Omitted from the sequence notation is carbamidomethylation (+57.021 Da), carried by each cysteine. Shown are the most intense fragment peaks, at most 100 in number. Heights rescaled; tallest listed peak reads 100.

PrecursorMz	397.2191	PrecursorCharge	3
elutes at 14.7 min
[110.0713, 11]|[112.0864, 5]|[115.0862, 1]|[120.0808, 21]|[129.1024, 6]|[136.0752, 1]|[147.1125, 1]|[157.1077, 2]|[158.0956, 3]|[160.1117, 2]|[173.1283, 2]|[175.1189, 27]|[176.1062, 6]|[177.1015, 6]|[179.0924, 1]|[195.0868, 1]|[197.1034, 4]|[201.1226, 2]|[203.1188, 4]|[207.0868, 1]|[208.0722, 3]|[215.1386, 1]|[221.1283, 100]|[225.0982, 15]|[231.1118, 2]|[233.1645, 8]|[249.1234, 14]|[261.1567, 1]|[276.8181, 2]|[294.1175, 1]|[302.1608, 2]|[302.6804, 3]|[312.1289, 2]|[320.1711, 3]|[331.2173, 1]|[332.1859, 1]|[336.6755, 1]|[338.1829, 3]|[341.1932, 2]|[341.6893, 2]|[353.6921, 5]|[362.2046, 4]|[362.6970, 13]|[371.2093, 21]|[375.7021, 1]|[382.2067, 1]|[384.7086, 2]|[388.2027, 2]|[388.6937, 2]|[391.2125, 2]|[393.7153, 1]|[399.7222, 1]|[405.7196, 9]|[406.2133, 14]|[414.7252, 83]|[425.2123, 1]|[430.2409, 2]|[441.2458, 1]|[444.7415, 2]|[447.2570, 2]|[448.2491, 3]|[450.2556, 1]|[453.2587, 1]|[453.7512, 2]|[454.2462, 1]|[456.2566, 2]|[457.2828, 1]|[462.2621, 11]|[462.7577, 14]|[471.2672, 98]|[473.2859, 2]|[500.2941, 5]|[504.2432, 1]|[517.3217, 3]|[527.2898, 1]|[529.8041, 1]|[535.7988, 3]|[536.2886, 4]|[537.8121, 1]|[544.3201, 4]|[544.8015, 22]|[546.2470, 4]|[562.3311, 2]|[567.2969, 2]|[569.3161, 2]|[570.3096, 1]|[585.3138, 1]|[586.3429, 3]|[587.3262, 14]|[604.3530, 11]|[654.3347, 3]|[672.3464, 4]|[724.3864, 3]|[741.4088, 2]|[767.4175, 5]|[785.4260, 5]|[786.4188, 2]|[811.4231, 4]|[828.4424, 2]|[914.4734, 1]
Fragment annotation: 175.1189 -> y1 +R | 331.2173 -> y2 +R | 517.3217 -> y4 +SV | 604.3530 -> y5 +S | 302.6804 -> y5^2 | 741.4088 -> y6 +H | 371.2093 -> y6^2 | 828.4424 -> y7 +S | 414.7252 -> y7^2 | 276.8181 -> y7^3 | 471.2672 -> y8^2 +I | 544.8015 -> y9^2 +F | 249.1234 -> b2 +TF | 362.2046 -> b3 +I | 157.1077 -> y1-H2O | 500.2941 -> y4-NH3 | 586.3429 -> y5-H2O | 587.3262 -> y5-NH3 | 724.3864 -> y6-NH3 | 362.6970 -> y6-NH3^2 | 811.4231 -> y7-NH3 | 405.7196 -> y7-H2O^2 | 406.2133 -> y7-NH3^2 | 462.2621 -> y8-H2O^2 | 462.7577 -> y8-NH3^2 | 535.7988 -> y9-H2O^2 | 536.2886 -> y9-NH3^2 | 231.1118 -> b2-H2O | 221.1283 -> a2 | 391.2125 -> p-H2O^3 | 173.1283 -> int. IS-CO | 197.1034 -> int. SH-CO | 201.1226 -> int. IS | 207.0868 -> int. SH-H2O | 225.0982 -> int. SH | 294.1175 -> int. SHS-H2O | 312.1289 -> int. SHS | 320.1711 -> int. ISH-H2O | 338.1829 -> int. ISH | 425.2123 -> int. ISHS | 430.2409 -> int. SSVR | 110.0713 -> imm(H) | 112.0864 -> imm(R-NH3) | 120.0808 -> imm(F)
Proposed sequence: TFISHSSVRR (almost certain, 99%)
Modifications: none
Chemical formula: C51H84N18O15
Precursor mass error: -0.7 ppm
Explained intensity: 82%
Measured neutral mass: 1188.635 Da
Residues whose order the peaks leave open: S7-V8

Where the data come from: Experimental condition: run type: standard. Precursors were fragmented using HCD. Material: synthetic peptides.